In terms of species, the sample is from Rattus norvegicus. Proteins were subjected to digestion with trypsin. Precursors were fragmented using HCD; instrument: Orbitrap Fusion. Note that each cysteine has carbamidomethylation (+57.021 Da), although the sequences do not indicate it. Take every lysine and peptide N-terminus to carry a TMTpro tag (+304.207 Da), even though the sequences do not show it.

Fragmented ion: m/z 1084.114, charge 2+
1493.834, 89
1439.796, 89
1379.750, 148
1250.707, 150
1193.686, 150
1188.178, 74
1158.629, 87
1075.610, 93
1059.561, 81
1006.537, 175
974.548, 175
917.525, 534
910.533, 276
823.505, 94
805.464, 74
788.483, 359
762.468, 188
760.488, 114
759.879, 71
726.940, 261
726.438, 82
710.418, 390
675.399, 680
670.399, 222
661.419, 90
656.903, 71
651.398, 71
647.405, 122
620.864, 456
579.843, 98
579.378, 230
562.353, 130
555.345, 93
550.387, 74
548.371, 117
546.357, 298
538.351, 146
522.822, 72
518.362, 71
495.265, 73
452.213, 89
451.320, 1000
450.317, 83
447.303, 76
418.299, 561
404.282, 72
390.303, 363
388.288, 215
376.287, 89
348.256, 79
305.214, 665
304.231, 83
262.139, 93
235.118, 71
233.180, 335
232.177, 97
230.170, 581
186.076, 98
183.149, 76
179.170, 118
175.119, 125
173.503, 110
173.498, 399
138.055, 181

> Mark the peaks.
451.320 = y1 +K, 579.378 = y2 +Q, 710.418 = y3 +M, 823.505 = y4 +I, 910.533 = y5 +S, 1193.686 = y8 +PSV, 1250.707 = y9 +G, 1379.750 = y10 +E, 418.299 = b1 +L, 546.357 = b2 +Q, 675.399 = b3 +E, 788.483 = b4 +I, 917.525 = b5 +E, 974.548 = b6 +G, 1158.629 = b8 +PS, 562.353 = y2-NH3, 1439.796 = b11-H2O, 390.303 = a1, 518.362 = a2, 647.405 = a3, 760.488 = a4, 1075.610 = p-NH3++, 305.214 = whole tag

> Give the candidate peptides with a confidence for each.
LQEIEGPSVSIMQK (confidence 0.99)

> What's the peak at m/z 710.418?
You are looking at y3 at m/z 710.418, which corresponds to the last 3 residues (MQK), charge 1+.

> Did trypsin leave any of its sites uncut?
Zero missed sites.